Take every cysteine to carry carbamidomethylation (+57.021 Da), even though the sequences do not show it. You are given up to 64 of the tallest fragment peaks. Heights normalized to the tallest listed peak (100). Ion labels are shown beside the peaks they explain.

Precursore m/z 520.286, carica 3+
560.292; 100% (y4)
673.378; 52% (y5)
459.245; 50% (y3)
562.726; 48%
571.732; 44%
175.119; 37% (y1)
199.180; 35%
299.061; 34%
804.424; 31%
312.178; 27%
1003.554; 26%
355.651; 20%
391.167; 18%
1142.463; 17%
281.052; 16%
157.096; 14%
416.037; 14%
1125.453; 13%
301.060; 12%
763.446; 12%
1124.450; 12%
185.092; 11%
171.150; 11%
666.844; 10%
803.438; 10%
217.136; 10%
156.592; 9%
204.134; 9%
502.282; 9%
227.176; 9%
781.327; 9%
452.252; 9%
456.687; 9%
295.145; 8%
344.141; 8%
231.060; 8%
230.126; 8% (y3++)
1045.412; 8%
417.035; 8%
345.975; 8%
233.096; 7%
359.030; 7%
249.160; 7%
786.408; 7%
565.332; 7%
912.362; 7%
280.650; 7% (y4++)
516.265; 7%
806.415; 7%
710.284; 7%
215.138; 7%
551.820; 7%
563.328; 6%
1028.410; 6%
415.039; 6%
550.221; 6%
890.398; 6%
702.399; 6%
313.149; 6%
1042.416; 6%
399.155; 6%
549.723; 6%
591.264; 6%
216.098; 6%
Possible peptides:
1) WLEKSKNITHFR - 0.90
Mods: none | Formula: C72H111N21O18 | Calculated mass: 1557.8416 Da | Intensity explained: 26% | Neutral mass: 1557.836 Da | Residues the ladder does not order: W1-N7, H10-F11

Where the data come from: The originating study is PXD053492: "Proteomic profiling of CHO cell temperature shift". This sample is of Cricetulus griseus origin. Conditions of this sample: strain: CHO-K1 (monoclonal antibody producing); material: cells; medium: SFM-II; treatment: temperature shift to 31 °C. enzyme=trypsin. Instrument: Orbitrap Eclipse; fragmentation: HCD.